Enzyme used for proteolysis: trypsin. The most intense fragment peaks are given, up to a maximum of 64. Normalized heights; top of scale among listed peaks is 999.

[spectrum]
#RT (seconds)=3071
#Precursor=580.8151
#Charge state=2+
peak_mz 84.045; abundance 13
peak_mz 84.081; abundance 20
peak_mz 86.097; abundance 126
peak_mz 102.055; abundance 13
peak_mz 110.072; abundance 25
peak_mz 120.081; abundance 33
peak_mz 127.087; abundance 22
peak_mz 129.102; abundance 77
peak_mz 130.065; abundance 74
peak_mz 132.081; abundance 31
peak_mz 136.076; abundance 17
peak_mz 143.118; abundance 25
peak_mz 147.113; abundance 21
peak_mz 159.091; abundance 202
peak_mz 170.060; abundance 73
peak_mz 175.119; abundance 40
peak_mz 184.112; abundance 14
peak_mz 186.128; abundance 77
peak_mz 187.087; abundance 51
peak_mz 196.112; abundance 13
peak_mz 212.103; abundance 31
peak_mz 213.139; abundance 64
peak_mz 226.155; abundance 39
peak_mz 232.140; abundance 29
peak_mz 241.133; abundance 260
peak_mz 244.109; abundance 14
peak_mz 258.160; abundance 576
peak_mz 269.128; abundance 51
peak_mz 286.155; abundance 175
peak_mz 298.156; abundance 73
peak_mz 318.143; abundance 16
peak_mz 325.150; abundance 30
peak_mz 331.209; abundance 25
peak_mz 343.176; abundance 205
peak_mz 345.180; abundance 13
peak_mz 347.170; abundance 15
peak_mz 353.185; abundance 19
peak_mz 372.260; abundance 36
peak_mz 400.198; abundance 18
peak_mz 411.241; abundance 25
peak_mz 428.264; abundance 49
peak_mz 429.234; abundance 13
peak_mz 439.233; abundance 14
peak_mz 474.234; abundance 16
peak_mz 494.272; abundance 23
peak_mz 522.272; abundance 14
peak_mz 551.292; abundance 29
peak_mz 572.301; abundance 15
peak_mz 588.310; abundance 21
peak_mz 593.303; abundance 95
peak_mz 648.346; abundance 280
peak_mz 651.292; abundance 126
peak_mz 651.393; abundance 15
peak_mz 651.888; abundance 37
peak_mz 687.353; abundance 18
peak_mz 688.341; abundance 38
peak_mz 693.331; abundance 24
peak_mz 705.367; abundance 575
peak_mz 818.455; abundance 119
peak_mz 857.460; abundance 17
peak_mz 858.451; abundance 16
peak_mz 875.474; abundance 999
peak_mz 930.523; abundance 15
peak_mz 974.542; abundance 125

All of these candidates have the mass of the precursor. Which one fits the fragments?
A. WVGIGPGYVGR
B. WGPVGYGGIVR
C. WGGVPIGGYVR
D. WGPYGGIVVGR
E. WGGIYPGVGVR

A fits best.

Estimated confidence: confident
Annotation: L/I immonium at 86.10, Y immonium at 136.08, W immonium at 159.09, y1 at 175.12, int GPG at 212.10, y2 at 232.14, a2 at 258.16, b2 at 286.16, int PGY at 318.14, y3 at 331.21, b3 at 343.18, y7++ at 353.19, int PGYVG at 474.23, y4 at 494.27, y5 at 551.29, precursor-NH3++ at 572.30, y6 at 648.35, y7-NH3 at 688.34, y7 at 705.37, y8 at 818.46, y9-NH3 at 858.45, y9 at 875.47, y10 at 974.54